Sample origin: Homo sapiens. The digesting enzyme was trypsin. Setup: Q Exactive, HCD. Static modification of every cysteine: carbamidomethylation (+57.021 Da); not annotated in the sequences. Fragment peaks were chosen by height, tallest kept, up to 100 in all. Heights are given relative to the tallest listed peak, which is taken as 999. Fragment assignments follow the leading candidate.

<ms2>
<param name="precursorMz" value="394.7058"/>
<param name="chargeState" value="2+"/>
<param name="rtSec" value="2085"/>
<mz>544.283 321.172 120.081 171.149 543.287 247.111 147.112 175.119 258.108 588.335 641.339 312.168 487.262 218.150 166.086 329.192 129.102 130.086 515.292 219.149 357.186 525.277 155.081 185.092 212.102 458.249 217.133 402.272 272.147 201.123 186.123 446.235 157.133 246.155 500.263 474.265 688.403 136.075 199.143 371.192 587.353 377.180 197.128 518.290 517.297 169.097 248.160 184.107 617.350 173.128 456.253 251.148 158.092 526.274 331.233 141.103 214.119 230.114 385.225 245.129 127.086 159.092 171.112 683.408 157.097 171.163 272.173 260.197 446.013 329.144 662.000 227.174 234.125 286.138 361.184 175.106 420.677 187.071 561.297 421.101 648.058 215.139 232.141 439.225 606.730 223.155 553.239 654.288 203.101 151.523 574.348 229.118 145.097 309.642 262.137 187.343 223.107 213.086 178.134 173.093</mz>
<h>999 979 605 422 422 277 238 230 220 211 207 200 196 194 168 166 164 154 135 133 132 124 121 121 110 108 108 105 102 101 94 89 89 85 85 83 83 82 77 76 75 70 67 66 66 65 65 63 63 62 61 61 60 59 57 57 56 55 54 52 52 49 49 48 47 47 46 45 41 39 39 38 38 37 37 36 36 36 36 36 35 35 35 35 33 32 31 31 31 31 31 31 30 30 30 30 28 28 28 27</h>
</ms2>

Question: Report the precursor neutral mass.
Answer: Taking the proton mass 1.00728 off the m/z and then multiplying by 2 gives 787.397 Da.

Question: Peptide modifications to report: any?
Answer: Negative.

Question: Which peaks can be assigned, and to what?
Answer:
y1 175.119
y2 232.141
y3 329.192
y5 487.262
y6 544.283
y7 641.339
y7²⁺ 321.172
b2 245.129
y1-NH3 158.092
y3-NH3 312.168
y6-H2O 526.274
a2 217.133
int PGG 212.102
F immonium 120.081

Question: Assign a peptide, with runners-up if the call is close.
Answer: {"FPGGTPGR": "98%"}

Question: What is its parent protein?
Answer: DnaJ homolog subfamily C member 1 (DNAJC1, Q96KC8), residues 345 to 352.

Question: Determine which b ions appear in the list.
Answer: b2.

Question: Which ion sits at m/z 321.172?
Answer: Ion y7²⁺ is the peak at m/z 321.172: the last 7 residues (PGGTPGR), charge 2+.

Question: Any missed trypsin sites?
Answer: Zero.